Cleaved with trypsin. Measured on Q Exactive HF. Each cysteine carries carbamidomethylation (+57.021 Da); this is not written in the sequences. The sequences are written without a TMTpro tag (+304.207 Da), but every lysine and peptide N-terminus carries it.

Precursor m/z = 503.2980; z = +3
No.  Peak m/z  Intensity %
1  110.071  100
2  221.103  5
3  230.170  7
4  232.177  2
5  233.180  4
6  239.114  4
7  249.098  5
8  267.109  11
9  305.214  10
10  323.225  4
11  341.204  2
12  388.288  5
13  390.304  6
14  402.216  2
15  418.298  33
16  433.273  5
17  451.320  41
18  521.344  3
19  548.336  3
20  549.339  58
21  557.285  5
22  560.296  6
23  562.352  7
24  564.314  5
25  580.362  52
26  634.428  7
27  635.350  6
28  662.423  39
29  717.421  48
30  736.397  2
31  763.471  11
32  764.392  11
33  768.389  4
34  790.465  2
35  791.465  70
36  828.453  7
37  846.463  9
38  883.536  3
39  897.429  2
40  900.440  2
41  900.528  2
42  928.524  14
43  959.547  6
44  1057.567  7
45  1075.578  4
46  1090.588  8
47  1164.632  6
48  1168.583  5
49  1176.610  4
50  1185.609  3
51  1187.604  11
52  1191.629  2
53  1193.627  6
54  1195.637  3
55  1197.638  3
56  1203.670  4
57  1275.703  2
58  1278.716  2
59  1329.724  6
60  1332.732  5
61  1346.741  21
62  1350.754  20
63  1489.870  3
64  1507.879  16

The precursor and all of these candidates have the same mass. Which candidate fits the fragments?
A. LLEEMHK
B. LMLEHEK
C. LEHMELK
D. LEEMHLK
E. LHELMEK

It is B, LMLEHEK. Tally of matched b and y ions: 4 for A, 12 for B, 4 for C, 4 for D and 6 for E.

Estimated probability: 0.99
Ions assigned:
imm(H) 110.07
int EH-CO 239.11
int EH-H2O 249.10
int EH 267.11
whole tag 305.21
a(1) 390.30
b(1) 418.30
y(1) 451.32
a(2) 521.34
b(2) 549.34
y(2)-H2O 562.35
y(2) 580.36
a(3) 634.43
b(3) 662.42
y(3) 717.42
a(4) 763.47
b(4) 791.47
y(4)-H2O 828.45
y(4) 846.46
a(5) 900.53
b(5) 928.52
y(5) 959.55
b(6) 1057.57
y(6) 1090.59
parent 1507.88